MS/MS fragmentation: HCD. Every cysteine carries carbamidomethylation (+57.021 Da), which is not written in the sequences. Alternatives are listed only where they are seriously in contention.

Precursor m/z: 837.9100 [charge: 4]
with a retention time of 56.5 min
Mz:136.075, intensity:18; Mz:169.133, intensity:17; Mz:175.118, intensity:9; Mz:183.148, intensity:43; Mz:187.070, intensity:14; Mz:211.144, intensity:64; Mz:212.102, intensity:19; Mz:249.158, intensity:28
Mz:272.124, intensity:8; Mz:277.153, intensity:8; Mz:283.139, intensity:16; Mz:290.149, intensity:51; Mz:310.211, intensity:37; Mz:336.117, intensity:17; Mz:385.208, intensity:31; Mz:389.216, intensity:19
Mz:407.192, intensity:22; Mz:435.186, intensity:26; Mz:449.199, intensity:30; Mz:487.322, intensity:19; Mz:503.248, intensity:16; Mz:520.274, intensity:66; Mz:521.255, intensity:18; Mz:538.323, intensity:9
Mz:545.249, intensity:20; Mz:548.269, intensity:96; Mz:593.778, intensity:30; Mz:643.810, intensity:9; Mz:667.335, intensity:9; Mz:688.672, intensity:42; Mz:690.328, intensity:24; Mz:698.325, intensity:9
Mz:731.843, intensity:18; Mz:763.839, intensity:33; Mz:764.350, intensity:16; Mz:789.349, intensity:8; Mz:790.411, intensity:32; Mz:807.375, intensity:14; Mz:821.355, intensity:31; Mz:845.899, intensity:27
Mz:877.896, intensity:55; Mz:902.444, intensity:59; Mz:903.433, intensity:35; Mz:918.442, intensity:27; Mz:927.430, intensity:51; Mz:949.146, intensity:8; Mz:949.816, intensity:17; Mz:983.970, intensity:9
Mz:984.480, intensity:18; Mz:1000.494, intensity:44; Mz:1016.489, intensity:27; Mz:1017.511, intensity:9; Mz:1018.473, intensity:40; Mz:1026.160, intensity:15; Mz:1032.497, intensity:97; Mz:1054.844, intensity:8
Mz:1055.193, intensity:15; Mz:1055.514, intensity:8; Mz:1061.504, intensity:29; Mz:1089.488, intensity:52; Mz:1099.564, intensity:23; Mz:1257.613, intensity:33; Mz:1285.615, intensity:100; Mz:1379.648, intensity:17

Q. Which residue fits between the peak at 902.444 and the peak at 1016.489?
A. A residue mass of 114.043, that of asparagine (N), matches the observed gap of 114.045.

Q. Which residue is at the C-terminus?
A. R, that is, arginine.

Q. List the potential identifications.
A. ADSTEFRPNAPVPLVIDM[Oxidation]PEHNPGNLGGTMR, 0.99

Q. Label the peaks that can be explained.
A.
m/z 175.118: y(1)
m/z 521.255: y(5)
m/z 902.444: y(9)
m/z 1016.489: y(10)
m/z 1379.648: y(13)
m/z 690.328: y(13)++
m/z 763.839: y(14)++
m/z 821.355: y(15)++
m/z 877.896: y(16)++
m/z 927.430: y(17)++
m/z 983.970: y(18)++
m/z 1032.497: y(19)++
m/z 688.672: y(19)+++
m/z 949.146: y(26)+++
m/z 1054.844: y(29)+++
m/z 187.070: b(2)
m/z 807.375: b(7)
m/z 1018.473: b(9)
m/z 1089.488: b(10)
m/z 545.249: b(10)++
m/z 593.778: b(11)++
m/z 1285.615: b(12)
m/z 503.248: y(5)-H2O
m/z 731.843: y(14)-CH4SO++
m/z 845.899: y(16)-CH4SO++
m/z 918.442: y(17)-H2O++
m/z 1000.494: y(19)-CH4SO++
m/z 789.349: b(7)-H2O
m/z 1257.613: a(12)
m/z 183.148: PL-CO internal
m/z 211.144: PL internal
m/z 212.102: PN internal
m/z 283.139: PNA internal
m/z 310.211: VPL internal
m/z 538.323: PLVID internal
m/z 984.480: y(18)++ M+1

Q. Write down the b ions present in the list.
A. b2, b7, b9, b10, b11 and b12.